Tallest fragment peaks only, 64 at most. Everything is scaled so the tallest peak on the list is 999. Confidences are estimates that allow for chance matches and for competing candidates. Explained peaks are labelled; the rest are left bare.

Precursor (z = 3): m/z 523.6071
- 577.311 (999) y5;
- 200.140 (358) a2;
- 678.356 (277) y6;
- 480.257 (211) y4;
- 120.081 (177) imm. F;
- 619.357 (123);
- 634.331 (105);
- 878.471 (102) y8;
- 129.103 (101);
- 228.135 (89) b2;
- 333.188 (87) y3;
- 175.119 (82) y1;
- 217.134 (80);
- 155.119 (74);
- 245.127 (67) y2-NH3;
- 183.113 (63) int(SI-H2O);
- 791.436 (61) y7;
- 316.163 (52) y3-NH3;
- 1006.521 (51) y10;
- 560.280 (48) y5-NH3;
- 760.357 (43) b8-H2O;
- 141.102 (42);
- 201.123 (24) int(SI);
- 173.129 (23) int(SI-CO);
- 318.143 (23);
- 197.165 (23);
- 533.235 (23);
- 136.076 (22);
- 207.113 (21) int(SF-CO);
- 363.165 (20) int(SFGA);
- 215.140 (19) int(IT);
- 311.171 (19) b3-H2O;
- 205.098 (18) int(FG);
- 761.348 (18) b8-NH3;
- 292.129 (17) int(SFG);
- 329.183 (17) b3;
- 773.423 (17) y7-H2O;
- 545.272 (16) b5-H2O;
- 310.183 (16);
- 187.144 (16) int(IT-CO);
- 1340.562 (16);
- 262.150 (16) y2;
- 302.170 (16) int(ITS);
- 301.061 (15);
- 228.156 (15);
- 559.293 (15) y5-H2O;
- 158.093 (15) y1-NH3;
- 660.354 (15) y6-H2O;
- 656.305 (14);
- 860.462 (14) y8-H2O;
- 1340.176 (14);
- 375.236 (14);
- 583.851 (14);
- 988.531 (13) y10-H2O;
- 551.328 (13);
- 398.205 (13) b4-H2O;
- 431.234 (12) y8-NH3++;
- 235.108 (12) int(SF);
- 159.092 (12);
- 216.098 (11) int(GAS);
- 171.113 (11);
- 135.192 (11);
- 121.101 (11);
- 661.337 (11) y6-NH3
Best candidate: NITSFGASITPFASR
Estimated confidence: 99%
Molecular formula: C70H109N19O22 | Theoretical neutral mass: 1567.7995 Da | Error: +0.0 ppm | Intensity explained: 80% | Bond coverage: 11 of 14 | Observed mass: 1567.799 Da

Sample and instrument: organism=Verticillium dahliae JR2. Enzyme: trypsin. Acquisition was done on Q Exactive HF. Fragments with a clear isotope pattern were recalculated as singly charged ions.